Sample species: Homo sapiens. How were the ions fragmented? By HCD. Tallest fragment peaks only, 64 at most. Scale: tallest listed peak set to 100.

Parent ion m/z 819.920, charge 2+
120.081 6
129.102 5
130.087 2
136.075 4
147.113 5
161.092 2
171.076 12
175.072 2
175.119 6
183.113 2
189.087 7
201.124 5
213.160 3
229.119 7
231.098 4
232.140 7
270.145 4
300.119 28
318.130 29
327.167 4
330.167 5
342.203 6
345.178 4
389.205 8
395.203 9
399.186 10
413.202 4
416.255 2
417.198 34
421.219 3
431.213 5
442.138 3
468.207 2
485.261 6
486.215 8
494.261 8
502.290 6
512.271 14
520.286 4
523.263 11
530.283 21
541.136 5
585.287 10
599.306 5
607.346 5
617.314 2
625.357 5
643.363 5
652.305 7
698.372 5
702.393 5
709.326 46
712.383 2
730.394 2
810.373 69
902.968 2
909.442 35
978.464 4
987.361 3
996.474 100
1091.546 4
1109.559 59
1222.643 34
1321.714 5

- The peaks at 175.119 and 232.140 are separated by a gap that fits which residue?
  The spacing of 57.021 matches glycine (G), whose residue mass is 57.021.

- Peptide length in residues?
  15 residues in total.

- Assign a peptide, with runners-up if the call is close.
  1. STEVLLSVTGEQYGR [very strong, 99%]

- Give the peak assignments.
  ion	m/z
y1+ +R	175.119
y2+ +G	232.140
y3+ +Y	395.203
y4+ +Q	523.263
y5+ +E	652.305
y6+ +G	709.326
y7+ +T	810.373
y8+ +V	909.442
y9+ +S	996.474
y10+ +L	1109.559
y11+ +L	1222.643
y12+ +V	1321.714
b2+ +ST	189.087
b3+ +E	318.130
b4+ +V	417.198
b5+ +L	530.283
b6+ +L	643.363
b7+ +S	730.394
y9-H2O+	978.464
y10-H2O+	1091.546
b2-H2O+	171.076
b3-H2O+	300.119
b4-H2O+	399.186
b5-H2O+	512.271
b6-H2O+	625.357
b7-H2O+	712.383
a2+	161.092
a4+	389.205
a5+	502.290
int. LS-H2O	183.113
int. LS	201.124
int. VL	213.160
int. EV	229.119
int. TE	231.098
int. TEV	330.167
int. EVL	342.203
int. SVTG	345.178
immonium Y	136.075

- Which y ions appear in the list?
  y1, y2, y3, y4, y5, y6, y7, y8, y9, y10, y11 and y12.

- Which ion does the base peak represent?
  The peak at m/z 996.474 is y9+: the last 9 residues (SVTGEQYGR), charge 1+.

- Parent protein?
  Stromal cell-derived factor 2 (SDF2, Q99470), residues 154 to 168.

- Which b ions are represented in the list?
  b2, b3, b4, b5, b6 and b7.